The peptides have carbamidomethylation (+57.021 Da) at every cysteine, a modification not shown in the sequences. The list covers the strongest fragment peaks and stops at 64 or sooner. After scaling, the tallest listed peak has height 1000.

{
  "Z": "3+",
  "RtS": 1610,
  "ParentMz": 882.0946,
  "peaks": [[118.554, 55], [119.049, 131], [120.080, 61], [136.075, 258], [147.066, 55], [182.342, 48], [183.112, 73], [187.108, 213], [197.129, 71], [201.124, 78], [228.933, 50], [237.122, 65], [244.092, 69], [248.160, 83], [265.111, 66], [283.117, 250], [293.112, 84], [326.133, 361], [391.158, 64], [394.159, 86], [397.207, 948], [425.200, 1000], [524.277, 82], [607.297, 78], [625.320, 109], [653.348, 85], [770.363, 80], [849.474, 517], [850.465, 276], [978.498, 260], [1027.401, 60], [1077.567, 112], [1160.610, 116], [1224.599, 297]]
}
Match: [-17.0265]-QVDVVTYEFENIM[+15.9949]VEPVEYLTK (confidence 90%)
Error: -1.7 ppm; Matched intensity: 80%; Cleavages seen: 10 of 21; Source protein: Bifunctional purine synthesis protein purC/E (purC/E, Q54QE4); Protein positions: 690-711; Order not fixed by the main ion series: Q1-D3, Y7-I12, P16-V17, E18-L20, T21-K22
Annotation: 248.160 -> y2 +TK; 653.348 -> y5 +EYL; 849.474 -> y7 +PV; 978.498 -> y8 +E; 1077.567 -> y9 +V; 1224.599 -> y10 +M[+15.9949]; 326.133 -> b3 +[-17.0265]-QVD; 425.200 -> b4 +V; 524.277 -> b5 +V; 625.320 -> b6 +T; 1160.610 -> y10-CH4SO; 607.297 -> b6-H2O; 770.363 -> b7-H2O; 183.112 -> a2; 397.207 -> a4; 197.129 -> internal PV; 201.124 -> internal VT; 244.092 -> internal EN; 293.112 -> internal YE; 391.158 -> internal FEN; 394.159 -> internal TYE; 120.080 -> imm. F; 136.075 -> imm. Y

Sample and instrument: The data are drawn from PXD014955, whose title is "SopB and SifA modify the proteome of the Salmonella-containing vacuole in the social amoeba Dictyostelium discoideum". The study covers Dictyostelium discoideum and Salmonella enterica subsp. enterica serovar Typhimurium str. 14028S. Sample conditions: fraction: gel slice 3. Proteins were subjected to digestion with trypsin. Instrument: Q Exactive; fragmentation: HCD.